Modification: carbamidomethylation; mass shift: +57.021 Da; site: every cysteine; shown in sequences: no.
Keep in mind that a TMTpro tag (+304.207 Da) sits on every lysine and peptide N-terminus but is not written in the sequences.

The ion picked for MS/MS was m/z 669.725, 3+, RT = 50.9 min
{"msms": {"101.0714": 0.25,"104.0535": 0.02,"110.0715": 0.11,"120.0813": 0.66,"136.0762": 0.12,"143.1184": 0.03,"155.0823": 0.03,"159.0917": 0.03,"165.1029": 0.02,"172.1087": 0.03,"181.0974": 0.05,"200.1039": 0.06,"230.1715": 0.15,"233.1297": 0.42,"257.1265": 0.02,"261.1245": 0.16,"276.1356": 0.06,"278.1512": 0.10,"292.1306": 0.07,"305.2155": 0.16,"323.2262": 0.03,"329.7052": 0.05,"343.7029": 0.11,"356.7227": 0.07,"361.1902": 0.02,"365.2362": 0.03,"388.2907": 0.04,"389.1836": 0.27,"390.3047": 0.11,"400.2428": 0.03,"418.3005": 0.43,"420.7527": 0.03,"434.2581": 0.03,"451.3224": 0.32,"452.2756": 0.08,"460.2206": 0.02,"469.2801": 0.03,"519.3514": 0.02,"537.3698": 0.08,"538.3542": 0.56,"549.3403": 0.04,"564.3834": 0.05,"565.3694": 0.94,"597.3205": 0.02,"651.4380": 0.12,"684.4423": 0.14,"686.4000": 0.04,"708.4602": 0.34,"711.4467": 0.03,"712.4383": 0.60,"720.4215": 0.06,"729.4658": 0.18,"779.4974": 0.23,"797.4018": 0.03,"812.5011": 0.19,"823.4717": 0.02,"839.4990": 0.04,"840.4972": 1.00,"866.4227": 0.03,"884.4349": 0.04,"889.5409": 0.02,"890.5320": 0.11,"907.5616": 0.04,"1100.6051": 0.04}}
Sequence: LFFQPYQAGLSK
Probability: 0.99
Molecular formula: C84[13C]14H149N17[15N]4O23
Theoretical neutral mass: 2006.1486 Da
Bond coverage: 10 of 11
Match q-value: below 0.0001
From protein: Ubiquitin-like modifier-activating enzyme 5 (Uba5, Q8VE47)
Position in protein: 114-125
Neutral mass: 2006.153 Da
Order not shown by the fragments: P5-Y6
Ions assigned:
  840.4972 b4
  565.3694 b2
  120.0813 immonium F
  712.4383 b3
  538.3542 y2
  418.3005 b1
  233.1297 int PY-CO
  708.4602 y4
  451.3224 y1
  389.1836 int QPY
  101.0714 immonium Q
  779.4974 y5
  812.5011 a4
  261.1245 int PY
  305.2155 whole tag
  684.4423 a3
  136.0762 immonium Y
  651.4380 y3
  390.3047 a1
  890.5320 y6-NH3
  537.3698 a2
  292.1306 int YQ
  276.1356 int FQ
  200.1039 int QA
  1100.6051 b6
  907.5616 y6
  172.1087 int QA-CO
  823.4717 b4-NH3
  460.2206 int PYQA
  257.1265 int QAG
  889.5409 y6-H2O

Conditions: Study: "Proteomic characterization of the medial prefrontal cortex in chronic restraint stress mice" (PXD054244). Origin (species): Mus musculus. Conditions of this sample: material: medial prefrontal cortex. Protease for the digest: trypsin. Data acquired on Orbitrap Fusion Lumos.